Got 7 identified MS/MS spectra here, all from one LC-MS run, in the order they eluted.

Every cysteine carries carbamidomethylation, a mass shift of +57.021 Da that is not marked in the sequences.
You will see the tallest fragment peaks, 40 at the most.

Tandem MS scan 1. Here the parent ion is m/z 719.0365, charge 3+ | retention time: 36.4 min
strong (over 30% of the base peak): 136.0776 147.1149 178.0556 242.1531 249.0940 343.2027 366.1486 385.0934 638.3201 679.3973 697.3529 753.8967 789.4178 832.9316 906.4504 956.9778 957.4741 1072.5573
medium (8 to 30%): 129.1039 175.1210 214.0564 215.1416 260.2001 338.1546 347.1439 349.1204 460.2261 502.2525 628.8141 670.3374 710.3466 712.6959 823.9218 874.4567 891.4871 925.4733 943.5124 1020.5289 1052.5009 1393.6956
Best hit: GALTM[Oxidation]SAIGTSQESADKETIK selected as M+1 [firm, 99%]
Elemental formula: C88H152N24O36S | Explained intensity: 61% | Residues the ladder does not order: G1-L3, G9-Q12, S14-T19
Peaks accounted for: 832.9316: y16^2; 697.3529: y13^2; 753.8967: y14^2; 957.4741: y18^2 M+1; 249.0940: int(TM[Oxidation]); 242.1531: b3; 906.4504: y17^2; 789.4178: y15^2; 638.3201: y18^3; 147.1149: y1; 956.9778: y18^2; 343.2027: b4; 129.1039: y1-18; 260.2001: y2; 891.4871: y8; 215.1416: int(LT); 874.4567: y8-17; 502.2525: y9-17^2; 1393.6956: y13; 823.9218: y16-18^2; 1020.5289: y9; 712.6959: precursor-18^3

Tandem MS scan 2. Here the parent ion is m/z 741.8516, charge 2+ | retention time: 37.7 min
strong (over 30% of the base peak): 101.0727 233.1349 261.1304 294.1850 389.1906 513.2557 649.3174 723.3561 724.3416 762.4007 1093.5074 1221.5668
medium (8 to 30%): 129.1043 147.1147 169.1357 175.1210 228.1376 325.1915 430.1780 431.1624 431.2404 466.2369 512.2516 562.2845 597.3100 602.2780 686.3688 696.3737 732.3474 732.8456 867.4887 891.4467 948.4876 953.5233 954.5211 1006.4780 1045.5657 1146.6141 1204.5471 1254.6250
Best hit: M[Oxidation]LQSDEISMGQAR selected as M+1 [firm, 99%]
Elemental formula: C58H100N18O23S2 | Explained intensity: 54% | Residues the ladder does not order: M1-L2, G10-A12
Peaks accounted for: 233.1349: a2; 1093.5074: y10; 649.3174: y6; 1221.5668: y11; 389.1906: b3; 261.1304: b2; 101.0727: immonium Q; 762.4007: y7; 1006.4780: y9; 431.2404: y4; 891.4467: y8; 175.1210: y1; 1204.5471: y11-17; 325.1915: b3-64; 562.2845: y5; 732.8456: precursor-18^2 M+1; 732.3474: precursor-18^2; 602.2780: y11-18^2

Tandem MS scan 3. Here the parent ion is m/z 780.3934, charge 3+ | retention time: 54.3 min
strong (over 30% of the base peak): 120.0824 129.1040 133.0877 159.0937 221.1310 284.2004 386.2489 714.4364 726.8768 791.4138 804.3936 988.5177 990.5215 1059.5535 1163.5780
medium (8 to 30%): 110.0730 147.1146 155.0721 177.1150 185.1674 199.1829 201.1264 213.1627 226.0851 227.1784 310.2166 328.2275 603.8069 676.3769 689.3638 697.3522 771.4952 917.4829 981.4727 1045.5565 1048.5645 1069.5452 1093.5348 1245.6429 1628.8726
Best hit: TFKDFDPELWAAIDQEKER selected as M+1 [good, 90%]
Elemental formula: C106H156N26O34 | Explained intensity: 26% | Residues the ladder does not order: T1-F2, D4-L9, Q15-R19
Peaks accounted for: 159.0937: immonium W; 221.1310: a2; 988.5177: y8; 1059.5535: y9; 804.3936: y6; 120.0824: immonium F; 1093.5348: b9; 697.3522: y17^3; 917.4829: y7; 981.4727: y16^2; 1245.6429: y10; 689.3638: y5

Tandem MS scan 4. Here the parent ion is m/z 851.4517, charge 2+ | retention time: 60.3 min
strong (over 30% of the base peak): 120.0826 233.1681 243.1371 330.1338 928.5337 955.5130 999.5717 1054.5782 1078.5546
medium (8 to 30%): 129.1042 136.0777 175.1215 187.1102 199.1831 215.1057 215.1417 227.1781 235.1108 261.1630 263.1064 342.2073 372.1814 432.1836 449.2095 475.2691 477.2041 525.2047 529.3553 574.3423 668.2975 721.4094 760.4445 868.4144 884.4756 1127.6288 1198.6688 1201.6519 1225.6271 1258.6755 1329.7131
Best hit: IEEAGFVAYFVGGSVR selected as M+1 [firm, 99%]
Elemental formula: C79H117N19O23 | Explained intensity: 46% | Residues the ladder does not order: I1-E2, G12-V15
Peaks accounted for: 330.1338: int(EEA); 955.5130: y9; 120.0826: immonium F; 243.1371: b2; 1054.5782: y10; 884.4756: y8; 215.1417: a2; 475.2691: y5; 1258.6755: y12; 721.4094: y7; 372.1814: b3; 175.1215: y1; 1201.6519: y11; 574.3423: y6; 136.0777: immonium Y; 1329.7131: y13

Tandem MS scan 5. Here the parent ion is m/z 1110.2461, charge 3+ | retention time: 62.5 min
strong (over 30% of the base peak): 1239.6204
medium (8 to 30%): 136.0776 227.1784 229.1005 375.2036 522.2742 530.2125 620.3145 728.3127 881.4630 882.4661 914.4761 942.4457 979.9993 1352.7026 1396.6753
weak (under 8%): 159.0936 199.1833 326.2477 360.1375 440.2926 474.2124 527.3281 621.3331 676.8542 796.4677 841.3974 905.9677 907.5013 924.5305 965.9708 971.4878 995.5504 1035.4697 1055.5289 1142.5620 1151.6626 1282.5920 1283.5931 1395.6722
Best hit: ILVNSPTAQGGIGDLYNNM[Oxidation]IPSLTLGCGSYGK selected as M+2 [good, 85%]
Elemental formula: C144H232N38O48S2 | Explained intensity: 57% | Residues the ladder does not order: P6-A8, G10-I12, G13-M19, G26-K32
Peaks accounted for: 1239.6204: y12; 620.3145: y12^2; 728.3127: y7; 227.1784: b2; 942.4457: y9; 136.0776: immonium Y; 1352.7026: y13; 841.3974: y8; 924.5305: b9; 527.3281: b5; 1151.6626: b12; 1055.5289: y10; 199.1833: a2; 326.2477: b3; 796.4677: b8; 440.2926: b4; 1142.5620: y11; 676.8542: y13^2; 907.5013: b9-17

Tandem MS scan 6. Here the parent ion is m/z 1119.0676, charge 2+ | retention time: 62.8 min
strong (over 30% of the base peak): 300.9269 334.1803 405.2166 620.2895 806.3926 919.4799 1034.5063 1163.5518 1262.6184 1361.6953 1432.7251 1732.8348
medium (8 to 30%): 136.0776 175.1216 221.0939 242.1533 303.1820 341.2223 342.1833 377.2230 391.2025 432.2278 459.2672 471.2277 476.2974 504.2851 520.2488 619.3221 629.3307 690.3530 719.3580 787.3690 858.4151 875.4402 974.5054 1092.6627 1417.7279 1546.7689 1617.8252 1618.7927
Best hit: YGLAVDANAVVEDISVGMEQR selected as M+1 [firm, 99%]
Elemental formula: C95H154N26O34S | Explained intensity: 82% | Residues the ladder does not order: Y1-G2, G17-M18
Peaks accounted for: 1262.6184: y11; 620.2895: y5; 1163.5518: y10; 806.3926: y7; 1361.6953: y12; 334.1803: b3; 405.2166: b4; 919.4799: y8; 1432.7251: y13; 1732.8348: y16; 1034.5063: y9; 1546.7689: y14; 858.4151: b9-17; 875.4402: b9; 303.1820: y2; 1617.8252: y15; 242.1533: int(GLA); 719.3580: y6; 787.3690: b8-17; 341.2223: int(GLAV); 619.3221: b6; 377.2230: a4; 221.0939: b2; 432.2278: y3; 175.1216: y1; 974.5054: b10; 504.2851: b5; 136.0776: immonium Y; 690.3530: b7

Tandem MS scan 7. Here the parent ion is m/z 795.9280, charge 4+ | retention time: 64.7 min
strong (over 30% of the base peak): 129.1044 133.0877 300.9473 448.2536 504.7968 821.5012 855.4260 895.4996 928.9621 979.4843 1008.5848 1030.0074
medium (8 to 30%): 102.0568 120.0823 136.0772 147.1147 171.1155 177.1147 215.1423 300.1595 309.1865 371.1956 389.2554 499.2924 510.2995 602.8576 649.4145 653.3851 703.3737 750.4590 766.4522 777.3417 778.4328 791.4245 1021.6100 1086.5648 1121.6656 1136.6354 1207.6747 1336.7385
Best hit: LGEAKPAVELLTTFDEEEADSLATFINKK selected as M+1 [firm, 99%]
Elemental formula: C142H227N33O49 | Explained intensity: 82% | Residues the ladder does not order: L1-G2, P6-V8, D15-E17, S21-L22, F25-I26, N27-K28
Peaks accounted for: 1030.0074: y18^2; 895.4996: b9; 928.9621: y16^2; 1008.5848: b10; 979.4843: y17^2; 855.4260: y15^2; 504.7968: b10^2; 448.2536: b9^2; 821.5012: y7; 129.1044: y1-18; 1086.5648: y19^2; 120.0823: immonium F; 1021.6100: y9; 791.4245: precursor-17^4; 750.4590: y6; 499.2924: b5; 766.4522: b8; 1207.6747: y11; 389.2554: y3; 1136.6354: y10; 147.1147: y1; 653.3851: b13-18^2; 300.1595: b3; 171.1155: b2; 102.0568: immonium E; 1336.7385: y12; 371.1956: b4; 602.8576: b12-18^2; 215.1423: int(LT); 649.4145: y5; 510.2995: int(PAVEL); 1121.6656: b11

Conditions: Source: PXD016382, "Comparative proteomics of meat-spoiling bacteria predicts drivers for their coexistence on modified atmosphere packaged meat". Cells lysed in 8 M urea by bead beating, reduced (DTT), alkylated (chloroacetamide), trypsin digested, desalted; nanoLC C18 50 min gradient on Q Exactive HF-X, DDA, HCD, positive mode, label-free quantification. Sample details: material: bacterial cells; medium: meat simulation medium; time: exponential growth phase. Proteins were subjected to digestion with trypsin. The mass spectrometer used was Q Exactive HF-X, with HCD as the fragmentation method.